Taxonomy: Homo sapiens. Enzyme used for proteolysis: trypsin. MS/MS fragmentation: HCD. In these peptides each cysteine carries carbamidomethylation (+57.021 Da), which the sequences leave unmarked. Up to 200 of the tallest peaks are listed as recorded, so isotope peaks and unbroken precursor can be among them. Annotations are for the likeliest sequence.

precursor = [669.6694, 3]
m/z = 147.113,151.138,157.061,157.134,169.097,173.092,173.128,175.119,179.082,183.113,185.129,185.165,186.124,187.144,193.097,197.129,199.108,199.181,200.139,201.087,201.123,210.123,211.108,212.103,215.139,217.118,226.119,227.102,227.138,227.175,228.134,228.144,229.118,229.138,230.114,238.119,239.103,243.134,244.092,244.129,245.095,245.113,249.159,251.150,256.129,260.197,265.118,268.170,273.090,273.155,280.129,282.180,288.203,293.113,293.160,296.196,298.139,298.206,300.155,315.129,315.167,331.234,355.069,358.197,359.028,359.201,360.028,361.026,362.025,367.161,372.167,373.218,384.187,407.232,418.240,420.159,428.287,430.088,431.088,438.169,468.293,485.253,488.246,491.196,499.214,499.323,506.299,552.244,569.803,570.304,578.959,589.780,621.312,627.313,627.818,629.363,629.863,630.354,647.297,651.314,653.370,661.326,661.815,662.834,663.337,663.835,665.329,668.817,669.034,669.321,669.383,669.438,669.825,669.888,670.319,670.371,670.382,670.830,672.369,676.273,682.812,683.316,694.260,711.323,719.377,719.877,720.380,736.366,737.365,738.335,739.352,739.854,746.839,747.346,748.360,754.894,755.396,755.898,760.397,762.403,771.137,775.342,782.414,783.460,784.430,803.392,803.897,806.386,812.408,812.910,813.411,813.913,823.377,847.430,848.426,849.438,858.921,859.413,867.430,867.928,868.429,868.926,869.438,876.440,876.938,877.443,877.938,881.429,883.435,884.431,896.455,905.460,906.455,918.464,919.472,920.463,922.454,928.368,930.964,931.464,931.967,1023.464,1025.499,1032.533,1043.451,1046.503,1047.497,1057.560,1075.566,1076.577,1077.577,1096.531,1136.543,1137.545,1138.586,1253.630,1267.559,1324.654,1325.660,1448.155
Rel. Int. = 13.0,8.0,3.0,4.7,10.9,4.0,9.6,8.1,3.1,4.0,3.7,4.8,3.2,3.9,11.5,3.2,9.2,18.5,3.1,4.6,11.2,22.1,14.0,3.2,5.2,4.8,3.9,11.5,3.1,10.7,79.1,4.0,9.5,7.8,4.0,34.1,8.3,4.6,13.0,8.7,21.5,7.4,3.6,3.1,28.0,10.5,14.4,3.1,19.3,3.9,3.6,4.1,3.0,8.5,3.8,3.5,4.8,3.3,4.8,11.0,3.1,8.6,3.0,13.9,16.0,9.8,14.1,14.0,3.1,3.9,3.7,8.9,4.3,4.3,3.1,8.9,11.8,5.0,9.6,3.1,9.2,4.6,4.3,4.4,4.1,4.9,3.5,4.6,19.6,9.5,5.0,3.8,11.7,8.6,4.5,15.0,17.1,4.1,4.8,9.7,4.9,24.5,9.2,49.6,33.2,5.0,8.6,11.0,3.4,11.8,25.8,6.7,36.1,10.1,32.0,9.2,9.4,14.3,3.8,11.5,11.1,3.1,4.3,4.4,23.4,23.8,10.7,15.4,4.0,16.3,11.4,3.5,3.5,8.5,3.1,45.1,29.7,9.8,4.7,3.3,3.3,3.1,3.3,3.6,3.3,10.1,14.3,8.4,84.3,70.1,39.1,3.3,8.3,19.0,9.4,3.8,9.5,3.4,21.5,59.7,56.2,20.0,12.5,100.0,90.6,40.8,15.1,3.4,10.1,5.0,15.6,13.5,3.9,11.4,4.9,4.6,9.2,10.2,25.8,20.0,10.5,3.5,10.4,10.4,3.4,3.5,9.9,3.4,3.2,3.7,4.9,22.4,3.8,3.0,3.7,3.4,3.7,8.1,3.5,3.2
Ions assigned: {"147.113": "y1", "260.197": "y2", "331.234": "y3", "468.293": "y4", "1138.586": "y10", "569.803": "y10²⁺", "1253.630": "y11", "627.313": "y11²⁺", "1324.654": "y12", "662.834": "y12²⁺", "719.377": "y13²⁺", "754.894": "y14²⁺", "812.408": "y15²⁺", "876.440": "y16²⁺", "157.061": "b1", "256.129": "b2", "384.187": "b3", "499.214": "b4", "803.897": "y15-NH3²⁺", "867.430": "y16-H2O²⁺", "867.928": "y16-NH3²⁺", "238.119": "b2-H2O", "239.103": "b2-NH3", "367.161": "b3-NH3", "552.244": "b5-H2O", "665.329": "b6-H2O", "736.366": "b7-H2O", "228.134": "a2", "157.134": "int(AI-CO)", "173.092": "int(AE-CO)", "185.129": "int(AI)", "201.087": "int(AE)", "244.092": "int(QD)", "300.155": "int(DAI)", "315.129": "int(QDA)", "229.138": "a2 isotope", "570.304": "y10²⁺ isotope", "627.818": "y11²⁺ isotope", "663.337": "y12²⁺ isotope", "663.835": "y12²⁺ 2nd isotope", "719.877": "y13²⁺ isotope", "720.380": "y13²⁺ 2nd isotope", "737.365": "b7-H2O isotope", "755.396": "y14²⁺ isotope", "755.898": "y14²⁺ 2nd isotope", "812.910": "y15²⁺ isotope", "813.411": "y15²⁺ 2nd isotope", "813.913": "y15²⁺ 3rd isotope", "868.429": "y16-NH3²⁺ isotope", "868.926": "y16-NH3²⁺ 2nd isotope", "876.938": "y16²⁺ isotope", "877.443": "y16²⁺ 2nd isotope", "877.938": "y16²⁺ 3rd isotope", "1325.660": "y12 isotope"}
Peptide call: [+42.0106]-NVQDAIADAEQRGEHALK (0.99)
Modifications: acetylation on the N-terminus
Molecular formula: C83H135N27O31
Theoretical neutral mass: 2005.9817 Da
Matched intensity: 50%
Backbone bonds with an ion: 12 of 17
Source protein: Keratin, type II cytoskeletal 2 epidermal (KRT2, P35908)
Organism: Homo sapiens
Precursor neutral mass: 2005.986 Da
Order taken from the database: A9-E14